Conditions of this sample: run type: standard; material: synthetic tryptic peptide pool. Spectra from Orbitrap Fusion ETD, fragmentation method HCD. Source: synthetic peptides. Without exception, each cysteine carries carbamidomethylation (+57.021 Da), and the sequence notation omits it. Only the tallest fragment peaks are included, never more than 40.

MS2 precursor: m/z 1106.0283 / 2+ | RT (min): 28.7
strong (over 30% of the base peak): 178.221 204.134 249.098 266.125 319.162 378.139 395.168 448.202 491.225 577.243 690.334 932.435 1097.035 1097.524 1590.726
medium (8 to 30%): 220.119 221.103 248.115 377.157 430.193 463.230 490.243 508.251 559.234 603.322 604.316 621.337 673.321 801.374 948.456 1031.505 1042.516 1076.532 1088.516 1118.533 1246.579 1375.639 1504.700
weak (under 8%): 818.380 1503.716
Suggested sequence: QHELLSQEQSVNQLEEDGK
Match probability: 99%
Elemental formula: C91H147N27O37 | Cleavages seen: 16 of 18 | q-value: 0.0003 | Precursor neutral mass: 2210.042 Da | Order not fixed by the main ion series: Q1-H2, G18-K19
Fragment matches:
y2 204.13
b2-H2O 248.12
b2-NH3 249.10
b2 266.13
y3 319.16
b3-H2O 377.16
b3-NH3 378.14
b3 395.17
y4-H2O 430.19
y4 448.20
b4-H2O 490.24
b4-NH3 491.23
b4 508.25
y5-H2O 559.23
y5 577.24
b5-H2O 603.32
b5-NH3 604.32
b5 621.34
y6 690.33
y7-NH3 801.37
y7 818.38
y8 932.44
b8-NH3 948.46
y9 1031.51
prec-H2O^2 1097.04
prec-NH3^2 1097.52
y10 1118.53
y11 1246.58
y12 1375.64
y13 1503.72
b13-NH3 1504.70
y14 1590.73